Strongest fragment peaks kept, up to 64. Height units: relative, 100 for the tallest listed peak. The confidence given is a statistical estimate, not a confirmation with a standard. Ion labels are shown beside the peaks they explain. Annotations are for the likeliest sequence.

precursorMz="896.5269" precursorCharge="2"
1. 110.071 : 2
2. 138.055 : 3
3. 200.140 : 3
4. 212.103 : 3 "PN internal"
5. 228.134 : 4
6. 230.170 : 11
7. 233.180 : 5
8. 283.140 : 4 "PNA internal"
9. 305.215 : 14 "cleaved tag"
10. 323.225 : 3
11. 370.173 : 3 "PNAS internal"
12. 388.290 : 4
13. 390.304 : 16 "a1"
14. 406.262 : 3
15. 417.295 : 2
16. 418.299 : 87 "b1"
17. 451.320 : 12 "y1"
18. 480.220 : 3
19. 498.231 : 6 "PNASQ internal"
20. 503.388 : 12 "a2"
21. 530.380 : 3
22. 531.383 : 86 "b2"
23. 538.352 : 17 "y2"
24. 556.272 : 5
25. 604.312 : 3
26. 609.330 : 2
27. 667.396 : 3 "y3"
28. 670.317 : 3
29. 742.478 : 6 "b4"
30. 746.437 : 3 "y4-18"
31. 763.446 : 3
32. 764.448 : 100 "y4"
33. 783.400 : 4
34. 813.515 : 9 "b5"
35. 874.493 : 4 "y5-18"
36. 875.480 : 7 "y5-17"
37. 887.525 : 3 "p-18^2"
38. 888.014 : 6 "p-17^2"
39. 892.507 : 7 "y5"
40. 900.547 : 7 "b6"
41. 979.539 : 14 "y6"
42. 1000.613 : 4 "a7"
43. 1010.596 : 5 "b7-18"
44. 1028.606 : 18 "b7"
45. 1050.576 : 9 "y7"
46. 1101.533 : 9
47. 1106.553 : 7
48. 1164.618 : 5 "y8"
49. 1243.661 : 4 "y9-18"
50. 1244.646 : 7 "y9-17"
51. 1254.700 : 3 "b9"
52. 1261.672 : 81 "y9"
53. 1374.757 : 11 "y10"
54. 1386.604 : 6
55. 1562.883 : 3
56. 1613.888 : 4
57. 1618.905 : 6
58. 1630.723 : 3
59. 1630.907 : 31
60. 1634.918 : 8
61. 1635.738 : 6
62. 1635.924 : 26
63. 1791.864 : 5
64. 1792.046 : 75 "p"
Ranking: {"(tmtpro)-LIPNASQPESK(tmtpro)": 0.99}
Elemental formula: C67[13C]14H136N16[15N]4O24; Explained intensity: 78%; Backbone bonds with an ion: 10 of 10; Organism: Rattus norvegicus; Measured neutral mass: 1791.039 Da; Peptide ends: one end was not made by the enzyme; Residues whose order the peaks leave open: none

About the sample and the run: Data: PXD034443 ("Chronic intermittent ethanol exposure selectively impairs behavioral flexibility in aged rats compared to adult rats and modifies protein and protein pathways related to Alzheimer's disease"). Organism of origin: Rattus norvegicus. Recorded for this sample: material: hippocampus; time: young adult (8 weeks old at start); tmt mix: ethanol gavage and water gavage rats; fraction: 9. Proteolysis: trypsin. MS used: Q Exactive HF.